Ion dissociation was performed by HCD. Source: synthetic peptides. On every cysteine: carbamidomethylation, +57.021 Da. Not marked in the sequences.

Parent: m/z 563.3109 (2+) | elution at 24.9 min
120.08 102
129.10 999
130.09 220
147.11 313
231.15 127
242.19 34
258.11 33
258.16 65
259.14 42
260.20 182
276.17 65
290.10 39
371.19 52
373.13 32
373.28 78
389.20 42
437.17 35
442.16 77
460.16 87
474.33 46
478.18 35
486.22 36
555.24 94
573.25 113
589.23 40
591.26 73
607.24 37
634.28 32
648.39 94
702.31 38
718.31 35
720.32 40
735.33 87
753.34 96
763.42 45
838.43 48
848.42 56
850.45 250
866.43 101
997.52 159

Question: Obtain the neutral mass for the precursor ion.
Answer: Multiplying (m/z − 1.00728) by 2 gives a neutral mass of 1124.607 Da.

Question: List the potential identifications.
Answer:
- KFSDSSTLIK, 0.99

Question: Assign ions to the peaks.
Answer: Imm-F (120.08); y1-H2O (129.10); y1-NH3 (130.09); y1 (147.11); y2-H2O (242.19); b2-H2O (258.16); b2-NH3 (259.14); y2 (260.20); b2 (276.17); internal SDS (290.10); y3 (373.28); internal SSTL (389.20); internal FSDS (437.17); y4 (474.33); b6-H2O (634.28); y6 (648.39); b7-H2O (735.33); b7 (753.34); y7 (763.42); a8 (838.43); b8-H2O (848.42); y8 (850.45); b8 (866.43); y9 (997.52)

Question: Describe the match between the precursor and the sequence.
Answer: Calculation gives m/z 563.3111, hence an error of -0.4 ppm.

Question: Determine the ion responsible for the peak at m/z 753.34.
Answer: That peak, m/z 753.34, is b7: the first 7 residues (KFSDSST), charge 1+.

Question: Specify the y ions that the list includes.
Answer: y1, y2, y3, y4, y6, y7, y8 and y9.

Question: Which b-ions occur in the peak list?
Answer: b2, b7 and b8.